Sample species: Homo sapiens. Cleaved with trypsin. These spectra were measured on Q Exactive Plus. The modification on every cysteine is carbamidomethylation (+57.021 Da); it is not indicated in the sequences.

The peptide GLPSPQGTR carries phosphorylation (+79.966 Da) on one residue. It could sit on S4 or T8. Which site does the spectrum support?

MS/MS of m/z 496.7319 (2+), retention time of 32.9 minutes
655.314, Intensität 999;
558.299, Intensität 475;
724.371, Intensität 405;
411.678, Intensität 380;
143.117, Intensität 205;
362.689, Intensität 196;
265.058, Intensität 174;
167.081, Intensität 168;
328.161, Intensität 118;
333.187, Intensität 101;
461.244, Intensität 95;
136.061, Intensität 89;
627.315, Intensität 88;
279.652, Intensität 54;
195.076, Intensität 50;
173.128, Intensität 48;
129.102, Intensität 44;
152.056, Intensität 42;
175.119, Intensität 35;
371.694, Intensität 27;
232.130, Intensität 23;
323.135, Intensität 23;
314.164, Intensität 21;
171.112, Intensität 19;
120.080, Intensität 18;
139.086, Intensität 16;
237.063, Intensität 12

The observation of y3 at 333.187, y4 at 461.244 and y5 at 558.299 is consistent with S4 and inconsistent with T8. So it is S4: GLPS[Phospho]PQGTR.

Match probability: 99%
Ion assignments: 175.119 [y1], 333.187 [y3], 461.244 [y4], 558.299 [y5], 279.652 [y5++], 411.678 [y7++], 171.112 [b2], 627.315 [y6-H3PO4], 314.164 [y6-H3PO4++], 724.371 [y7-H3PO4], 362.689 [y7-H3PO4++], 143.117 [a2], 237.063 [int(PS[Phospho]-CO)], 265.058 [int(PS[Phospho])]